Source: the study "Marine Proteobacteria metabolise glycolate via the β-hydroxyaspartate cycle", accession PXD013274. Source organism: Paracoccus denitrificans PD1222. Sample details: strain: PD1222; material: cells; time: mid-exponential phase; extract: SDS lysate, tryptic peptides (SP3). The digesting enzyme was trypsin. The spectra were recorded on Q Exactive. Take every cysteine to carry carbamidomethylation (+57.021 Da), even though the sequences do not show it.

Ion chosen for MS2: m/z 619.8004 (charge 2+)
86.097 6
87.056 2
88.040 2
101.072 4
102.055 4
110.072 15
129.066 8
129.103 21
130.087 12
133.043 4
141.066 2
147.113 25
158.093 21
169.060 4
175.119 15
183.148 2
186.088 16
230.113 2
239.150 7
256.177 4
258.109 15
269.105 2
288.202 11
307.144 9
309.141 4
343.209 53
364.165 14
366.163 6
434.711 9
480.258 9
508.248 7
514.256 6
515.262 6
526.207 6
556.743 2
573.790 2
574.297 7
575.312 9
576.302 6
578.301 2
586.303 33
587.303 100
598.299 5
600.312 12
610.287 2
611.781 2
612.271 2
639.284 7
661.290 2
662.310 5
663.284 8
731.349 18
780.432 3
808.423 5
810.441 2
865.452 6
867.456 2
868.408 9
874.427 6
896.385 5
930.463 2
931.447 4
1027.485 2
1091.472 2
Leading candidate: GAELHMAADPAR
Probability: 0.99
Alternatives: none found
Chemical formula: C51H83N17O17S; Mass error: -0.9 ppm; Bonds covered: 7 of 11; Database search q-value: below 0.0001; Protein: tRNA-specific 2-thiouridylase MnmA (mnmA, A1B9H0); Residues: 163-174; Protein's organism: Paracoccus denitrificans
Ions assigned:
86.097 6 immonium L/I
87.056 2 n/a
88.040 2 immonium D
101.072 4 a2
102.055 4 immonium E
110.072 15 immonium H
129.066 8 b2
129.103 21 n/a
130.087 12 n/a
133.043 4 n/a
141.066 2 n/a
147.113 25 n/a
158.093 21 y1-NH3
169.060 4 n/a
175.119 15 y1
183.148 2 n/a
186.088 16 n/a
230.113 2 a3
239.150 7 n/a
256.177 4 n/a
258.109 15 b3
269.105 2 n/a
288.202 11 n/a
307.144 9 n/a
309.141 4 n/a
343.209 53 y3
364.165 14 n/a
366.163 6 n/a
434.711 9 y8++
480.258 9 a5
508.248 7 b5
514.256 6 n/a
515.262 6 n/a
526.207 6 n/a
556.743 2 n/a
573.790 2 n/a
574.297 7 n/a
575.312 9 n/a
576.302 6 n/a
578.301 2 n/a
586.303 33 n/a
587.303 100 n/a
598.299 5 n/a
600.312 12 y6
610.287 2 n/a
611.781 2 n/a
612.271 2 n/a
639.284 7 b6
661.290 2 n/a
662.310 5 n/a
663.284 8 n/a
731.349 18 y7
780.432 3 n/a
808.423 5 n/a
810.441 2 n/a
865.452 6 n/a
867.456 2 n/a
868.408 9 y8
874.427 6 n/a
896.385 5 b9
930.463 2 n/a
931.447 4 n/a
1027.485 2 n/a
1091.472 2 n/a